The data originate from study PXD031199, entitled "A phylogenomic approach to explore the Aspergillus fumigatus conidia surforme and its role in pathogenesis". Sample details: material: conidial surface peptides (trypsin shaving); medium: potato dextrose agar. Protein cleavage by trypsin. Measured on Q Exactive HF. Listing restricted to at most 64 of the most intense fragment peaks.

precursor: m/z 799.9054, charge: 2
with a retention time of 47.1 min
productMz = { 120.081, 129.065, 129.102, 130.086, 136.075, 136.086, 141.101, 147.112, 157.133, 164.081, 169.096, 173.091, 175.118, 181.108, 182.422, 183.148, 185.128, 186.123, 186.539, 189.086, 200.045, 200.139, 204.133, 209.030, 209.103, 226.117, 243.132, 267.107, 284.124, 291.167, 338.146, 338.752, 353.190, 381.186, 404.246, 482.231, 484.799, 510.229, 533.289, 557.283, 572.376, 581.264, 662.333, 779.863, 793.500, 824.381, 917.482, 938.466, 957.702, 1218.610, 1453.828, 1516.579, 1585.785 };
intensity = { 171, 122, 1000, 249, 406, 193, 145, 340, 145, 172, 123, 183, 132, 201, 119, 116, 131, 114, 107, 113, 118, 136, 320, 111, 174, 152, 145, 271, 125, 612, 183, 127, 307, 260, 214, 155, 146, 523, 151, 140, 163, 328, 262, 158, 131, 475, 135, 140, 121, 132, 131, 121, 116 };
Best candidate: ATAHEATAAIEELSGK
Probability correct: 0.99
Close rivals: nothing close
Modifications: none; Formula: C67H111N19O26; Theoretical neutral mass: 1597.7948 Da; Specificity: one end was not made by the enzyme; Stretches of unproven order: A1-T2, A3-H4
Peak annotations:
y1 147.112
y2 204.133
y3 291.167
y4 404.246
y5 533.289
y6 662.333
y9 917.482
y12 1218.610
b2 173.091
b4 381.186
b5 510.229
b6 581.264
b9 824.381
y1-H2O 129.102
y1-NH3 130.086
y2-H2O 186.123
b3-H2O 226.117
a4 353.190
a5 482.231
internal-AHE 338.146